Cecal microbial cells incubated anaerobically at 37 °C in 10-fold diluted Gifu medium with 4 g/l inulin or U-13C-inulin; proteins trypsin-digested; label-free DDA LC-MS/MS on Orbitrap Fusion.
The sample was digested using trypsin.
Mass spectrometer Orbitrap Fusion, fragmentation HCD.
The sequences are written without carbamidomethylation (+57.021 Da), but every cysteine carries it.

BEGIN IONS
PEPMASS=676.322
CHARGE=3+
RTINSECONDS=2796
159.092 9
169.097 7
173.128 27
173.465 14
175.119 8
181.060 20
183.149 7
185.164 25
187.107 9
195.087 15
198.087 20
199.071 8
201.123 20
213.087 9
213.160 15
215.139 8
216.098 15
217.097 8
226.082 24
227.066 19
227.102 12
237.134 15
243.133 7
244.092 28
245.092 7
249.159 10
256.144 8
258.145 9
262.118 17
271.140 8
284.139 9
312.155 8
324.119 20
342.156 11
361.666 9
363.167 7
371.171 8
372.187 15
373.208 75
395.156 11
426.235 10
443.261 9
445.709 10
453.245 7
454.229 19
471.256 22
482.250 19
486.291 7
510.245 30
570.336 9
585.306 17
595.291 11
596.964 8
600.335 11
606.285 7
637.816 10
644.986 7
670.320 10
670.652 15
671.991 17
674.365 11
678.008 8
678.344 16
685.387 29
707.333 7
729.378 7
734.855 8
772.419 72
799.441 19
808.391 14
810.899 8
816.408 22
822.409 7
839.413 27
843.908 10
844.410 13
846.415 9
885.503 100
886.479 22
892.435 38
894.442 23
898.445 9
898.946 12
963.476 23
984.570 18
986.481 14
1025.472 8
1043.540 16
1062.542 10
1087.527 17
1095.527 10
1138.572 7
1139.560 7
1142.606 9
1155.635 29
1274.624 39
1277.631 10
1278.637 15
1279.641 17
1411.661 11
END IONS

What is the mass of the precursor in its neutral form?
Computed: 2025.944 Da. Method: (m/z − 1.00728) × 3.

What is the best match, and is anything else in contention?
#1 QDPAFGHPDVFSENLPEK (prob. 99%)

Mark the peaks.
y(3)²⁺: 187.11
a(2): 216.10
b(2)-H2O: 226.08
b(2)-NH3: 227.07
b(2): 244.09
y(2)-H2O: 258.15
internal-PDV: 312.16
b(3)-NH3: 324.12
internal-FGH: 342.16
y(3): 373.21
b(4)-NH3: 395.16
internal-ENLP: 454.23
y(4): 486.29
internal-PAFGH: 510.25
y(16)³⁺: 595.29
y(5): 600.34
y(11)²⁺: 637.82
precursor-H2O³⁺: 670.32
precursor-NH3³⁺: 670.65
y(6): 729.38
y(13)²⁺: 734.86
y(14)²⁺: 808.39
y(7): 816.41
y(15)²⁺: 843.91
y(15)²⁺ isotope: 844.41
y(16)²⁺: 892.44
y(8): 963.48
y(9): 1062.54
y(11): 1274.62